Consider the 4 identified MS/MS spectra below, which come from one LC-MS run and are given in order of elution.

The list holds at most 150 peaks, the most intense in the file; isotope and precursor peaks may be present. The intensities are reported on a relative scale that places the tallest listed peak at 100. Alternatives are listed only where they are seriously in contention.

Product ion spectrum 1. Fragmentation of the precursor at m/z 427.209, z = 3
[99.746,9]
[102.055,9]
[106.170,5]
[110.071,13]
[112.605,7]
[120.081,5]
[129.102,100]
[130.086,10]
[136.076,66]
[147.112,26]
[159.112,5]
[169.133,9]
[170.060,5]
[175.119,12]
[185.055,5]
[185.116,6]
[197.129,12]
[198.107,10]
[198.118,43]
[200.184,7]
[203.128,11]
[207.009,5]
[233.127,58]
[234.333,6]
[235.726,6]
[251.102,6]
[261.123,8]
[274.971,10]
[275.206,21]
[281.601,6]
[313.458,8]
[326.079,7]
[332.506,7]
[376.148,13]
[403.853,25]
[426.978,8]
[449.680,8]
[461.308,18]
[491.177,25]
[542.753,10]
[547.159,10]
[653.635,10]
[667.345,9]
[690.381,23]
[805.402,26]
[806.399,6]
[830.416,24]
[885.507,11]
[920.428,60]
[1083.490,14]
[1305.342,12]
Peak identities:
  129.102 y1-H2O
  136.076 immonium Y
  920.428 y9
  147.112 y1
  805.402 y8
  491.177 PYDD internal
  690.381 y7
  275.206 y2
  461.308 y4
  1083.490 y10
  376.148 PYD internal
  197.129 b2
  130.086 y1-NH3
  169.133 a2
  806.399 y8 iso1
Peptide call: VPYDDGGDSVKK
Estimated confidence: 99%
Elemental formula: C55H86N14O21 | Share of listed intensity explained: 51% | Backbone bonds with an ion: 7 of 11 | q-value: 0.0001

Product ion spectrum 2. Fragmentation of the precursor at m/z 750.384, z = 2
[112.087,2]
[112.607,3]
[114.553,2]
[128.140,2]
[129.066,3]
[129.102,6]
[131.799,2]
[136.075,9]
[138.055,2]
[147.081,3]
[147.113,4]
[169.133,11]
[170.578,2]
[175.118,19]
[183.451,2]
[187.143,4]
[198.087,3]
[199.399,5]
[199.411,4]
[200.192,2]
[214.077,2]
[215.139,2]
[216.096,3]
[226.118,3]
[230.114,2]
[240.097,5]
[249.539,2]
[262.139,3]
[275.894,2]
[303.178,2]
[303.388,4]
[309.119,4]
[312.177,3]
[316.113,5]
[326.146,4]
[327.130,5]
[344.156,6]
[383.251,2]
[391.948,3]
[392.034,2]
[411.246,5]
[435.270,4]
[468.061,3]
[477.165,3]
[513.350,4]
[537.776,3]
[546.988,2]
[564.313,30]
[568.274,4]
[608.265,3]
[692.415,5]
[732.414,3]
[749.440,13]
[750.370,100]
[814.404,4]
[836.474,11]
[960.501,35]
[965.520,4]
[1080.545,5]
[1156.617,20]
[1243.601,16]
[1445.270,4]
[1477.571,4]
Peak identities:
  960.501 y9
  1156.617 y11
  344.156 b3
  129.102 y1-H2O
  327.130 b3-NH3
  326.146 b3-H2O
  147.113 y1
  198.087 b2-H2O
  216.096 b2
  262.139 y2
Peptide call: QSQPVPQSSSVIDK
Estimated confidence: 90%
Elemental formula: C63H106N18O24 | Share of listed intensity explained: 20% | Backbone bonds with an ion: 5 of 13 | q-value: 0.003
Probably co-isolated: QEYDESGPAIVHR, 2+, precursor 750.86. Ions: y1 175.118, y2 312.177, y3 411.246, y6 692.415, y7 749.440, y8 836.474, y9 965.520, y10 1080.545, y11 1243.601

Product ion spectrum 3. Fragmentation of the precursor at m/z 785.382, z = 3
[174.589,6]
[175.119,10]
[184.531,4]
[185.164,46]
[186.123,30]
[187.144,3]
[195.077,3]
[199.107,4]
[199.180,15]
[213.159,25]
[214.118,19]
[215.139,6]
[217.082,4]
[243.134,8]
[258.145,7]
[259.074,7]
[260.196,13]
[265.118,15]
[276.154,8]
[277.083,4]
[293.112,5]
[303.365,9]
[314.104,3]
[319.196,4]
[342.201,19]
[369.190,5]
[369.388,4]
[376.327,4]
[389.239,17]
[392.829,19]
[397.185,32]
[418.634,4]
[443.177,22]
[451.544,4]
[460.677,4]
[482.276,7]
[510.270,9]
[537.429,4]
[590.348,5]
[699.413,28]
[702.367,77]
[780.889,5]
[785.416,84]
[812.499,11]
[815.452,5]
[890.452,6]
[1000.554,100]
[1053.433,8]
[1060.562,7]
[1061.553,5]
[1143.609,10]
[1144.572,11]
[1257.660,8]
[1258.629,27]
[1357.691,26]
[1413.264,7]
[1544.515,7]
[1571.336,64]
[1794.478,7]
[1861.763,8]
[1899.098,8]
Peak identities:
  702.367 y6
  185.164 a2
  213.159 b2
  443.177 PTED internal
  342.201 b3
  260.196 y2
  1144.572 y10
  1257.660 y11
  815.452 y7
Peptide call: VLEM[Oxidation]IDNEHLAEEIPTEDLK
Estimated confidence: 90%
Elemental formula: C101H164N24O38S | Share of listed intensity explained: 24% | Backbone bonds with an ion: 7 of 19 | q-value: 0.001

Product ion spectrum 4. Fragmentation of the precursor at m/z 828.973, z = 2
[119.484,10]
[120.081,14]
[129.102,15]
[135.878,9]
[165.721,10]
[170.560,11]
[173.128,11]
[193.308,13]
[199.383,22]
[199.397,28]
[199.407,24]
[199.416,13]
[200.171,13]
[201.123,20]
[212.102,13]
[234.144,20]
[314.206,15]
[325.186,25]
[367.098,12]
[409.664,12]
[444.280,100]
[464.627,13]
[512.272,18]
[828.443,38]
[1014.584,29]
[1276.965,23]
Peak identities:
  444.280 y4
  1014.584 y9
  234.144 y2
  201.123 b2
  512.272 b5-H2O
  129.102 y1-H2O
  314.206 b3
  173.128 a2
Peptide call: SLISEITQLDIPISK
Estimated confidence: 90%
Elemental formula: C74H129N17O25 | Share of listed intensity explained: 43% | Backbone bonds with an ion: 5 of 14 | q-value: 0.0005

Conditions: Source species: Schistosoma mansoni. The proteins had been digested by trypsin. Which instrument? Q Exactive HF.